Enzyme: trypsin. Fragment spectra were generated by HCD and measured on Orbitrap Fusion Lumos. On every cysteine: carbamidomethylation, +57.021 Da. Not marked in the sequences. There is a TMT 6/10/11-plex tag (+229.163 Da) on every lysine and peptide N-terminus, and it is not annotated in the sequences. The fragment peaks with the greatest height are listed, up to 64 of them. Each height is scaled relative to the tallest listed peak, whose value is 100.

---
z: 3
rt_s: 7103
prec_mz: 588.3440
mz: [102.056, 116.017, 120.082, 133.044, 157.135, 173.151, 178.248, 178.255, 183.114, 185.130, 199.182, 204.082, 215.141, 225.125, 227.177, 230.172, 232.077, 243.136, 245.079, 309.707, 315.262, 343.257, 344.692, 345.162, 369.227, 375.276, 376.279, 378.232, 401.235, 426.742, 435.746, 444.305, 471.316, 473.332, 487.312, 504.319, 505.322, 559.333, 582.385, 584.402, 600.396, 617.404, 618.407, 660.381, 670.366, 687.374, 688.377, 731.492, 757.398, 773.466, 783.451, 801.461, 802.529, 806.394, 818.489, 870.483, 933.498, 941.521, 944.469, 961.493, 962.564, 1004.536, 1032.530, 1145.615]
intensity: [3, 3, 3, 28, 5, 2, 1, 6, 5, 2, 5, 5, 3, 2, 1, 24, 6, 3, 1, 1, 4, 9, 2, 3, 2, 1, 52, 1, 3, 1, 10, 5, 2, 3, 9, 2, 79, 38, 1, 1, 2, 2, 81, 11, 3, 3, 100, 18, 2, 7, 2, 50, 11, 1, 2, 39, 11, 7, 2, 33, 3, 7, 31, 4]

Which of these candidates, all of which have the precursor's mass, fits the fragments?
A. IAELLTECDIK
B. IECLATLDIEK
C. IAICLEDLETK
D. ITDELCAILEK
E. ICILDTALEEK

Selected: D, ITDELCAILEK.

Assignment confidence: near certain, 99%
Interpreted peaks: 376.28 [y1], 505.32 [y2], 618.41 [y3], 309.71 [y3 2+], 731.49 [y4], 802.53 [y5], 962.56 [y6], 343.26 [b1], 444.31 [b2], 559.33 [b3], 688.38 [b4], 801.46 [b5], 961.49 [b6], 1032.53 [b7], 1145.62 [b8], 487.31 [y2-H2O], 600.40 [y3-H2O], 670.37 [b4-H2O], 783.45 [b5-H2O], 315.26 [a1], 660.38 [a4], 773.47 [a5], 933.50 [a6], 1004.54 [a7], 157.14 [internal AI-CO], 185.13 [internal AI], 199.18 [internal IL-CO], 204.08 [internal CA-CO], 215.14 [internal EL-CO], 225.13 [internal EL-H2O], 227.18 [internal IL], 232.08 [internal CA], 243.14 [internal EL], 245.08 [internal DE], 345.16 [internal LCA], 102.06 [Imm-E], 133.04 [Imm-C(cam)], 230.17 [cleaved tag]